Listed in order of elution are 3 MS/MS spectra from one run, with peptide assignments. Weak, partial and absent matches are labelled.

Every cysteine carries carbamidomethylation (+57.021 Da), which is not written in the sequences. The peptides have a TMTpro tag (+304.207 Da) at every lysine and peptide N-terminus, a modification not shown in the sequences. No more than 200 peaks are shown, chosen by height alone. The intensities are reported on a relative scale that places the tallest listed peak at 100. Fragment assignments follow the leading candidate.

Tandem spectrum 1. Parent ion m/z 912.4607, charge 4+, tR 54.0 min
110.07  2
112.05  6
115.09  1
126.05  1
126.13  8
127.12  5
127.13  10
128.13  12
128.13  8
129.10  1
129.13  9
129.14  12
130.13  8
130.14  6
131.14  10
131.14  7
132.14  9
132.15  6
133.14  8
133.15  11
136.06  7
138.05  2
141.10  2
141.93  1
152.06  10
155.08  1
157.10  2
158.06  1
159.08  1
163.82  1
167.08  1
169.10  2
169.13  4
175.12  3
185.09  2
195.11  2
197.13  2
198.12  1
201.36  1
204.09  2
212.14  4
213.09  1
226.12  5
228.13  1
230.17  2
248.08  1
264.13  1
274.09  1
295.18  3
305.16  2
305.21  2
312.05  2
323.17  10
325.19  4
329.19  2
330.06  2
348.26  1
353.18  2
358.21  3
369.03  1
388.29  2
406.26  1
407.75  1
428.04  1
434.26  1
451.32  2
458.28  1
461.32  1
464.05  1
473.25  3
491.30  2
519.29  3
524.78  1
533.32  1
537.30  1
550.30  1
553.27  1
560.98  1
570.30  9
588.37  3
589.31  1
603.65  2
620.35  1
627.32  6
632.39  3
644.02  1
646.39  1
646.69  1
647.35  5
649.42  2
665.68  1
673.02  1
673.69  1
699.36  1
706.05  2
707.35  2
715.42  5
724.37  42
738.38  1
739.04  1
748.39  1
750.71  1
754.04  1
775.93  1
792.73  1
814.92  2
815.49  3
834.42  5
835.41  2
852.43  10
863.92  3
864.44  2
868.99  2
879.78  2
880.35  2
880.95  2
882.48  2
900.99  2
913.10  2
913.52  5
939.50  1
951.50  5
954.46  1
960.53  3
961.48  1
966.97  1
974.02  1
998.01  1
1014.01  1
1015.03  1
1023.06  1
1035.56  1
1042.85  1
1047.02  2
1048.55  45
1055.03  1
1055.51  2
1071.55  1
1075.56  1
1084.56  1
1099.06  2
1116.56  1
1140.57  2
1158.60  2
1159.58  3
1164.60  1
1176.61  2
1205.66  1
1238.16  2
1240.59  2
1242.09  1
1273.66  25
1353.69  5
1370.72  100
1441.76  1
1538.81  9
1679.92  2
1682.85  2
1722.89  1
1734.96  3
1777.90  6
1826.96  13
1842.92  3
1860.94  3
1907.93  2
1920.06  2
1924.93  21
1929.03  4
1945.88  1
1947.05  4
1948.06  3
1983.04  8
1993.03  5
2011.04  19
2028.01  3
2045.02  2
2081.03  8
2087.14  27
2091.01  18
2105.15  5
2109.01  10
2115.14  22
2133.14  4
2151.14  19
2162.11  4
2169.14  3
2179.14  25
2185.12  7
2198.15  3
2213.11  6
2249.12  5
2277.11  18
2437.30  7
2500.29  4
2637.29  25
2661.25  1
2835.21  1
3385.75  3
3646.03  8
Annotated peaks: 175.12 [y1+ +R] | 473.25 [y5+] | 570.30 [y6+ +P] | 627.32 [y7+ +G] | 724.37 [y8+ +P] | 852.43 [y9+ +Q] | 951.50 [y10+ +V] | 1048.55 [y11+ +P] | 524.78 [y11++] | 1176.61 [y12+ +Q] | 1273.66 [y13+ +P] | 1370.72 [y14+ +P] | 1441.76 [y15+ +A] | 1538.81 [y16+ +P] | 1722.89 [y18+ +PS] | 2028.01 [y21+ +ASM(ox)] | 461.32 [b1+ +R] | 646.39 [b3+ +AN] | 1777.90 [b14+] | 1924.93 [b15+ +M(ox)] | 2109.01 [b17+ +PS] | 2277.11 [b19+ +PA] | 553.27 [y6-NH3+] | 305.16 [y7-H2O++] | 707.35 [y8-NH3+] | 834.42 [y9-H2O+] | 835.41 [y9-NH3+] | 1158.60 [y12-H2O+] | 1159.58 [y12-NH3+] | 1353.69 [y14-NH3+] | 715.42 [b4-H3PO4+] | 358.21 [b4-H3PO4++] | 407.75 [b5-H3PO4++] | 1679.92 [b14-H3PO4+] | 1826.96 [b15-H3PO4+] | 1860.94 [b15-CH4SO+] | 954.46 [b15-NH3++] | 2011.04 [b17-H3PO4+] | 2045.02 [b17-CH4SO+] | 2091.01 [b17-H2O+] | 2179.14 [b19-H3PO4+] | 2213.11 [b19-CH4SO+] | 2081.03 [a17+] | 2249.12 [a19+] | 141.10 [PA-CO internal] | 155.08 [PG internal] | 157.10 [PS-CO internal] | 159.08 [AS internal] | 167.08 [PS-H2O internal] | 169.10 [PA internal] | 169.13 [PV-CO internal] | 185.09 [PS internal] | 195.11 [PP internal] | 197.13 [PV internal] | 198.12 [PQ-CO internal] | 226.12 [PQ internal] | 228.13 [VQ internal] | 323.17 [PPQ internal] | 325.19 [QPV internal] | 353.18 [PSPA internal] | 519.29 [PPQPV internal] | 550.30 [PQPVQ internal] | 647.35 [PPQPVQ internal] | 305.21 [cleaved tag] | 126.13 [tag reporter] | 127.12 [tag reporter] | 127.13 [tag reporter] | 128.13 [tag reporter] | 128.13 [tag reporter] | 129.13 [tag reporter] | 129.14 [tag reporter] | 130.13 [tag reporter] | 130.14 [tag reporter] | 131.14 [tag reporter] | 131.14 [tag reporter] | 132.14 [tag reporter] | 132.15 [tag reporter] | 133.14 [tag reporter] | 133.15 [tag reporter]
Assignment: RANS(ph)VQASRPAPASM(ox)PSPAPPQPVQPGPPGGSR (prob. 85%) or RANSVQAS(ph)RPAPASM(ox)PSPAPPQPVQPGPPGGSR (prob. 5%)
The fragments leave the site open.
PTMs: phosphorylation on S4 and oxidation on M15
Intensity explained: 65%
Protein's organism: Rattus norvegicus
Residues whose order the peaks leave open: A2-N3, S4-P12, A13-S14, P16-S17, P29-S32

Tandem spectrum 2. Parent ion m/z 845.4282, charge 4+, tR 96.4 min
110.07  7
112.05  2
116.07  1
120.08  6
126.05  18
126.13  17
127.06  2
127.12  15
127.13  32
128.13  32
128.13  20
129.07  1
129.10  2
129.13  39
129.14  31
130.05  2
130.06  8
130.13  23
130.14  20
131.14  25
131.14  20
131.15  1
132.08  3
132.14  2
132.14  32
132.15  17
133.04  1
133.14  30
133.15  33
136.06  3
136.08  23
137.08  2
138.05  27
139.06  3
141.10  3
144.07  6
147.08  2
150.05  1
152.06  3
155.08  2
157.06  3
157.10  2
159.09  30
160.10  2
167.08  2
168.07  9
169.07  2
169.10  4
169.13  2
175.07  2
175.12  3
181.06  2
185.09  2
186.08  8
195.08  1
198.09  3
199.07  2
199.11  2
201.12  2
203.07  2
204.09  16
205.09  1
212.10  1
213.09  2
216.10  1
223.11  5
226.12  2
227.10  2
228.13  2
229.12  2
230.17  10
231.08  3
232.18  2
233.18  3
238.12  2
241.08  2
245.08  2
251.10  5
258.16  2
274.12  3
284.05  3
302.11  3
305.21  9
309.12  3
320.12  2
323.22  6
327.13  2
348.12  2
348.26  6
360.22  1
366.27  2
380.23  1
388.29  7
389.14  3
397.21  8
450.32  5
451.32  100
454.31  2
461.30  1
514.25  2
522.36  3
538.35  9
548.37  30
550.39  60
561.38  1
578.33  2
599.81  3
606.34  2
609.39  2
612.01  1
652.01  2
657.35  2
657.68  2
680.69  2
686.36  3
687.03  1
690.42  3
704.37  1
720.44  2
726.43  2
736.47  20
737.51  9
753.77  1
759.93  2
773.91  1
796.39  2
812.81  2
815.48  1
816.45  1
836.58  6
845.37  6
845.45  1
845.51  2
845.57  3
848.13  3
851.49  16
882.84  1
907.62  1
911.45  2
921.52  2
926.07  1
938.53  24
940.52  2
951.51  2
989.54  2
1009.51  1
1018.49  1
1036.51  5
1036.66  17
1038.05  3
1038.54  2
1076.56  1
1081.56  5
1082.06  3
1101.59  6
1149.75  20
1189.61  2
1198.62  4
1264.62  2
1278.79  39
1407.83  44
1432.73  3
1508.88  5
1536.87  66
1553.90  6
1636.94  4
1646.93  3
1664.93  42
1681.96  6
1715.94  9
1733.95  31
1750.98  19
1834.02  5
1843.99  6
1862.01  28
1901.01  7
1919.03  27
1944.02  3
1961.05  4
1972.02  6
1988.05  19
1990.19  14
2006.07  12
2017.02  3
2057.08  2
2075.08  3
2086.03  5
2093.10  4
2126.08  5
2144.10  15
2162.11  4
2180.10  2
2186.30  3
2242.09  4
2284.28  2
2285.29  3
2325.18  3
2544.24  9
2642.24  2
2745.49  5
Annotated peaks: 451.32 [y1+ +K] | 550.39 [y2+ +V] | 736.47 [y3+ +W] | 851.49 [y4+ +D] | 938.53 [y5+ +S] | 1101.59 [y6+ +Y] | 737.51 [b1+ +K] | 836.58 [b2+ +V] | 907.62 [b3+ +A] | 454.31 [b3++] | 1036.66 [b4+ +E] | 1149.75 [b5+ +L] | 1278.79 [b6+ +E] | 1407.83 [b7+ +E] | 1536.87 [b8+ +E] | 1664.93 [b9+ +Q] | 2017.02 [b12+ +S(ph)QG] | 360.22 [y3-NH3++] | 759.93 [b8-H2O++] | 1646.93 [b9-H2O+] | 1733.95 [b10-H3PO4+] | 1862.01 [b11-H3PO4+] | 1919.03 [b12-H3PO4+] | 2006.07 [b13-H3PO4+] | 2086.03 [b13-H2O+] | 2093.10 [b14-H3PO4+] | 1508.88 [a8+] | 1636.94 [a9+] | 147.08 [SS-CO internal] | 157.06 [SS-H2O internal] | 175.07 [SS internal] | 203.07 [SD internal] | 223.11 [SY-CO internal] | 251.10 [SY internal] | 274.12 [DW-CO internal] | 302.11 [DW internal] | 389.14 [SDW internal] | 136.08 [imm(Y)] | 159.09 [imm(W)] | 305.21 [cleaved tag] | 126.13 [tag reporter] | 127.12 [tag reporter] | 127.13 [tag reporter] | 128.13 [tag reporter] | 128.13 [tag reporter] | 129.13 [tag reporter] | 129.14 [tag reporter] | 130.13 [tag reporter] | 130.14 [tag reporter] | 131.14 [tag reporter] | 131.14 [tag reporter] | 131.15 [tag reporter] | 132.14 [tag reporter] | 132.14 [tag reporter] | 132.15 [tag reporter] | 133.14 [tag reporter] | 133.15 [tag reporter] | 137.08 [imm(Y) M+1] | 160.10 [imm(W) M+1]
Assignment: KVAELEEEQS(ph)QGSSSYSDWVK (prob. 50%) or KVAELEEEQSQGS(ph)SSYSDWVK (prob. 25%) or KVAELEEEQSQGSS(ph)SYSDWVK (prob. 15%) or KVAELEEEQSQGSSS(ph)YSDWVK (prob. 10%)
The fragments leave the site open.

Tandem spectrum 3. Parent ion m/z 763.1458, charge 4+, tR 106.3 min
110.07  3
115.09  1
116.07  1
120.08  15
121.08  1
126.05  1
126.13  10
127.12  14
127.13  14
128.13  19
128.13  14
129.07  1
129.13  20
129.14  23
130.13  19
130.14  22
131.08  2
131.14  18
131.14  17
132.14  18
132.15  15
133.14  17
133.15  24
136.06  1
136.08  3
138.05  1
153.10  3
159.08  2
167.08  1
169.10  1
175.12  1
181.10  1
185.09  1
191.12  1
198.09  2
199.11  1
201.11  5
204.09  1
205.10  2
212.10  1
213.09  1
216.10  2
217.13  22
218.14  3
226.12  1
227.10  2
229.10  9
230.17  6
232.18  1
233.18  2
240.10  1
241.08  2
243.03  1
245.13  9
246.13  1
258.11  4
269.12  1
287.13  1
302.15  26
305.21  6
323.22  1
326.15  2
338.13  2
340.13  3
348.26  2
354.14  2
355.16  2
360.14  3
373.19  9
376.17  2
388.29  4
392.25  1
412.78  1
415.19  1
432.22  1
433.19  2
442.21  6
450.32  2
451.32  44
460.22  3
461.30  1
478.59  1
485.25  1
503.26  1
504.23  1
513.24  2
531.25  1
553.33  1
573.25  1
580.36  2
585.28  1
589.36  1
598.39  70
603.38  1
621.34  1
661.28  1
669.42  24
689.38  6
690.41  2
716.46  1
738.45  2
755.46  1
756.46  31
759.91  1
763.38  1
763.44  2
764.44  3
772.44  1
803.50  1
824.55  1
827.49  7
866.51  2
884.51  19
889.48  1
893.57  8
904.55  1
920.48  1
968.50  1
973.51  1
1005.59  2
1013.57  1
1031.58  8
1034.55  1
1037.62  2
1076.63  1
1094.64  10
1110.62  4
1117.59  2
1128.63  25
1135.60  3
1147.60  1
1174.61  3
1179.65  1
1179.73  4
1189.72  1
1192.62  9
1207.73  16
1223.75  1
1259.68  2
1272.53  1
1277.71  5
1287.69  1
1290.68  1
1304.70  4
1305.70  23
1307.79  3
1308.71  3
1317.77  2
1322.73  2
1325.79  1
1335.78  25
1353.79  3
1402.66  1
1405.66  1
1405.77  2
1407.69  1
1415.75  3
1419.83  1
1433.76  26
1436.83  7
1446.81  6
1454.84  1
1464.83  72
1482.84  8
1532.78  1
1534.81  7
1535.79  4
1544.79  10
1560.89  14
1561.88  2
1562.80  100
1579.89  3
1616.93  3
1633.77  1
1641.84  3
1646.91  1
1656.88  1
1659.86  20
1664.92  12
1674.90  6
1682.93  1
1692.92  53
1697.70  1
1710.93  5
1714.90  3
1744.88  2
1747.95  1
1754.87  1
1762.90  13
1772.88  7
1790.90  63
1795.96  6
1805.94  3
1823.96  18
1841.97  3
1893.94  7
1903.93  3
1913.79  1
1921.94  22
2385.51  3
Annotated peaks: 451.32 [y1+ +K] | 598.39 [y2+ +F] | 669.42 [y3+ +A] | 756.46 [y4+ +S] | 827.49 [y5+ +A] | 884.51 [y6+ +G] | 1031.58 [y7+ +F] | 1128.63 [y8+ +P] | 1259.68 [y9+ +M] | 1744.88 [y13+] | 392.25 [b1+ +S] | 824.55 [b2+ +K] | 412.78 [b2++] | 1135.60 [b5+ +S(ph)GS] | 1192.62 [b6+ +G] | 1305.70 [b7+ +L] | 1433.76 [b8+ +Q] | 1562.80 [b9+ +E] | 1659.86 [b10+ +P] | 1790.90 [b11+ +M] | 1921.94 [b12+ +M] | 738.45 [y4-H2O+] | 866.51 [y6-H2O+] | 1013.57 [y7-H2O+] | 1110.62 [y8-H2O+] | 621.34 [y9-H2O++] | 920.48 [y14-H2O++] | 893.57 [b3-H3PO4+] | 1037.62 [b5-H3PO4+] | 1117.59 [b5-H2O+] | 1094.64 [b6-H3PO4+] | 1174.61 [b6-H2O+] | 1207.73 [b7-H3PO4+] | 1287.69 [b7-H2O+] | 1335.78 [b8-H3PO4+] | 1415.75 [b8-H2O+] | 1464.83 [b9-H3PO4+] | 1544.79 [b9-H2O+] | 1641.84 [b10-H2O+] | 1692.92 [b11-H3PO4+] | 1772.88 [b11-H2O+] | 1823.96 [b12-H3PO4+] | 1903.93 [b12-H2O+] | 1034.55 [b14-H3PO4++] | 1277.71 [a7+] | 1405.77 [a8+] | 1534.81 [a9+] | 1762.90 [a11+] | 1893.94 [a12+] | 129.07 [GA internal] | 131.08 [AS-CO internal] | 159.08 [AS internal] | 198.09 [GAS-H2O internal] | 199.11 [EP-CO internal] | 201.11 [PM-CO internal] | 205.10 [FG internal] | 216.10 [GAS internal] | 217.13 [PF-CO internal] | 227.10 [EP internal] | 229.10 [PM internal] | 240.10 [QE-H2O internal] | 245.13 [PF internal] | 258.11 [QE internal] | 287.13 [GASA internal] | 302.15 [PFG internal] | 355.16 [QEP internal] | 360.14 [PMM internal] | 373.19 [PFGA internal] | 376.17 [MPF internal] | 433.19 [MPFG internal] | 460.22 [PFGAS internal] | 531.25 [PFGASA internal] | 661.28 [PMMPFG internal] | 120.08 [imm(F)] | 305.21 [cleaved tag] | 126.13 [tag reporter] | 127.12 [tag reporter] | 127.13 [tag reporter] | 128.13 [tag reporter] | 128.13 [tag reporter] | 129.13 [tag reporter] | 129.14 [tag reporter] | 130.13 [tag reporter] | 130.14 [tag reporter] | 131.14 [tag reporter] | 131.14 [tag reporter] | 132.14 [tag reporter] | 132.15 [tag reporter] | 133.14 [tag reporter] | 133.15 [tag reporter] | 121.08 [imm(F) M+1] | 218.14 [PF-CO internal M+1] | 246.13 [PF internal M+1]
Assignment: SKS(ph)GSGLQEPMMPFGASAFK (prob. 75%) or S(ph)KSGSGLQEPMMPFGASAFK (prob. 15%) or SKSGS(ph)GLQEPMMPFGASAFK (prob. 5%)
The fragments leave the site open.
Protein's organism: Rattus norvegicus

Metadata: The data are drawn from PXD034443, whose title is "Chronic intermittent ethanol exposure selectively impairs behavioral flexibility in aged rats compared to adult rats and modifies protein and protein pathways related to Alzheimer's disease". The sample was sourced from Rattus norvegicus. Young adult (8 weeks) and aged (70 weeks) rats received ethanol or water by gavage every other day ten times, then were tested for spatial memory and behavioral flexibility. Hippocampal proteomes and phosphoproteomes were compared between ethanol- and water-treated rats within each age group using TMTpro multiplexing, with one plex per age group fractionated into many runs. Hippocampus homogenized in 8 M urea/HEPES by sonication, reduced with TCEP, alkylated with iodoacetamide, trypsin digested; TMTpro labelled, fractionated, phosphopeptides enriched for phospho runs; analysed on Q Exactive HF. Recorded for this sample: material: hippocampus; time: aged (70 weeks old at start); extract: phosphopeptide enrichment; tmt mix: ethanol gavage and water gavage rats; fraction: 11. The peptides come from proteins digested with trypsin. Instrument for these spectra: Q Exactive HF.